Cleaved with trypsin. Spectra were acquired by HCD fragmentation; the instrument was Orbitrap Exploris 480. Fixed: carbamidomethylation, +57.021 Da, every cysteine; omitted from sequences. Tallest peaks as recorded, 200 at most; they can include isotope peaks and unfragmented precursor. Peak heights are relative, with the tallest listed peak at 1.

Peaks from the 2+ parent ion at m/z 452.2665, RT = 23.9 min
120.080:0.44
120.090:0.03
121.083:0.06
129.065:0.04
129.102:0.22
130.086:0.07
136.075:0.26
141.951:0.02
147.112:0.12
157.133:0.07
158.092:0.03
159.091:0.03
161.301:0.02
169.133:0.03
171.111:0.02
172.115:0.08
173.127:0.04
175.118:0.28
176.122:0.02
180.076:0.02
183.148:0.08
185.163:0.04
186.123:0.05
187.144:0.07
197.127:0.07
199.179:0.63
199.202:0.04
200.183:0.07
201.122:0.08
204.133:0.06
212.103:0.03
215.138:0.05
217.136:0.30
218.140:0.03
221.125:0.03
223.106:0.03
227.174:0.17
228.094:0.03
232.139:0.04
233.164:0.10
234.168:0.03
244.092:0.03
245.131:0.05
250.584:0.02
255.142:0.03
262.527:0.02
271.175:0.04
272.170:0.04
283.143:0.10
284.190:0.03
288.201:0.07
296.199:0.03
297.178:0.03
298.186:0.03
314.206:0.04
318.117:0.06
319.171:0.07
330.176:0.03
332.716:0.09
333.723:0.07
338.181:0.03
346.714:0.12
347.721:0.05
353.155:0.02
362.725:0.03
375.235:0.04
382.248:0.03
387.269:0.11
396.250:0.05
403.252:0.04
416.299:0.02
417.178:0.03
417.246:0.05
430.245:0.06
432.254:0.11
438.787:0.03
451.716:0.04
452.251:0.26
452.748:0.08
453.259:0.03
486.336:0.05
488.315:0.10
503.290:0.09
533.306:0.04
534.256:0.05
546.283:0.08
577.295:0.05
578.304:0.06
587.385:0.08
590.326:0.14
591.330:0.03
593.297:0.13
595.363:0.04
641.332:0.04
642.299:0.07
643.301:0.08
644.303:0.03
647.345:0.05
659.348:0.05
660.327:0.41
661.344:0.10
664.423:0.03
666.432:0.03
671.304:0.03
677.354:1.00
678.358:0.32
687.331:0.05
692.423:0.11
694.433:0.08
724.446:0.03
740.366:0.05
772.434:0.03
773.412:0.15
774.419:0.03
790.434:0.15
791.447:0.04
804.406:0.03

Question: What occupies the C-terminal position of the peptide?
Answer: Arginine [R].

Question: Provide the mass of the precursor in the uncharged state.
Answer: 902.518 Da, which is the difference m/z − 1.00728 multiplied by 2.

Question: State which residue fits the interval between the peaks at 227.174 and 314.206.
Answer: The spacing comes out at 87.032. That corresponds to serine (S), residue mass 87.032.

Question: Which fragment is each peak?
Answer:
158.092  y1-NH3+
175.118  y1+
176.122  y1+ isotope
199.179  a2+
200.183  a2+ isotope
227.174  b2+
232.139  y2+
314.206  b3+
319.171  y3+
330.176  y7-H2O++
432.254  y4+
503.290  y5+
590.326  y6+
591.330  y6+ isotope
659.348  y7-H2O+
660.327  y7-NH3+
677.354  y7+
678.358  y7+ isotope
772.434  y8-H2O+
773.412  y8-NH3+
774.419  y8-NH3+ isotope
790.434  y8+

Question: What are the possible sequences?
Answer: LLSSAISGR (0.99)

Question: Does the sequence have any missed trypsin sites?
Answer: Zero.

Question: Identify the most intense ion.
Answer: m/z 677.354: y7+, the last 7 residues (SSAISGR), charge 1+.

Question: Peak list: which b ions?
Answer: b2 and b3.

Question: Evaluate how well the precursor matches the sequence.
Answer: The error is -0.1 ppm relative to the theoretical m/z of 452.2665.